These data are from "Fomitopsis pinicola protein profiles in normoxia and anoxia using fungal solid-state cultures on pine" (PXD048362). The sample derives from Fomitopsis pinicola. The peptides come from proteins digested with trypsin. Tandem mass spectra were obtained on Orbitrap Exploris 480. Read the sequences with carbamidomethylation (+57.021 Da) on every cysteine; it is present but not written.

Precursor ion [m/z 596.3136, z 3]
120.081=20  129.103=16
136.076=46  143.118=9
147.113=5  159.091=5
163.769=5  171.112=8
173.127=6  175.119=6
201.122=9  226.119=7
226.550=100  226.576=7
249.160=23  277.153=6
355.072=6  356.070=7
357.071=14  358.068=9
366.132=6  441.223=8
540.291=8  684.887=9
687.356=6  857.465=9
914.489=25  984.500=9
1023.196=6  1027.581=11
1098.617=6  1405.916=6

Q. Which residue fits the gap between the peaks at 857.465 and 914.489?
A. The residue matching the gap of 57.024 is glycine (G), residue mass 57.021.

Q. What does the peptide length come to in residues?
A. It contains 17 residues.

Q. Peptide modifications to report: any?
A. No, none.

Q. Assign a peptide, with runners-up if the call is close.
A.
- YLNSGPGAIGGLFVHER (99%)

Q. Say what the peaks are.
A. y1 175.119, y3 441.223, y4 540.291, y5 687.356, y7 857.465, y8 914.489, y9 1027.581, y10 1098.617, b2 277.153, a2 249.160, internal IG-CO 143.118, internal IG 171.112, internal PGA 226.119, Imm-F 120.081, Imm-Y 136.076

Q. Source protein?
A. Kynureninase (BNA5, S8EM43, Fomitopsis schrenkii), residues 225 to 241.

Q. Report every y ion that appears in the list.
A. y1, y3, y4, y5, y7, y8, y9 and y10.

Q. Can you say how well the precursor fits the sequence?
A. Theoretical m/z 596.3127; mass error +1.5 ppm.

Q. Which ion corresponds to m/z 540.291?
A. The m/z 540.291 peak is y4, meaning the last 4 residues (VHER), charge 1+.